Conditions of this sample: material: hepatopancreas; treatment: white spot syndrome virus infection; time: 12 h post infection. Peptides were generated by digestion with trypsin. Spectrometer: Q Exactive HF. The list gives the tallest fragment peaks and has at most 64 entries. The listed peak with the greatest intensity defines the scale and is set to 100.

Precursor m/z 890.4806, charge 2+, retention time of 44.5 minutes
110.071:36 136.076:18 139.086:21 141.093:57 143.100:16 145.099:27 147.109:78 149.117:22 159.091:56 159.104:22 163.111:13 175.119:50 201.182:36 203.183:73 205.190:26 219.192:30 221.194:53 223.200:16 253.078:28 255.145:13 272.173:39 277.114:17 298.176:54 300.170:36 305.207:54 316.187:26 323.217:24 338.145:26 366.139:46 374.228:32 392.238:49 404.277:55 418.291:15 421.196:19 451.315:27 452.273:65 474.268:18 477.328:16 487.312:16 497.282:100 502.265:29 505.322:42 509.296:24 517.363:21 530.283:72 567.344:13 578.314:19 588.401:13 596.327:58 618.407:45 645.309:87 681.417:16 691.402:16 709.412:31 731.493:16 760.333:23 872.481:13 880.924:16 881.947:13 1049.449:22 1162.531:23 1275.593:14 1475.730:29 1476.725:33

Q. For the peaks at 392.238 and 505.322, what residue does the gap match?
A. The interval measures 113.084 and matches leucine or isoleucine (L/I), residue mass 113.084.

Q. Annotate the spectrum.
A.
y1 +R 175.119
y4 +FHA 530.283
y5 +D 645.309
y6 +D 760.333
y9 +SAM 1049.449
y10 +I 1162.531
y11 +I 1275.593
b1 +[iTRAQ8plex]-S 392.238
b2 +L 505.322
b3 +I 618.407
b4 +I 731.493
b2-H2O 487.312
a2 477.328
precursor-NH3++ 881.947
imm. H 110.071

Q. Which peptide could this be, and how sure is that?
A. [iTRAQ8plex]-SLIISAMDDFHAR
Estimated probability: 90%
Other contenders: none close

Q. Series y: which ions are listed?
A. y1, y4, y5, y6, y9, y10 and y11.

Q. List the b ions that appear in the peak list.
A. b1, b2, b3 and b4.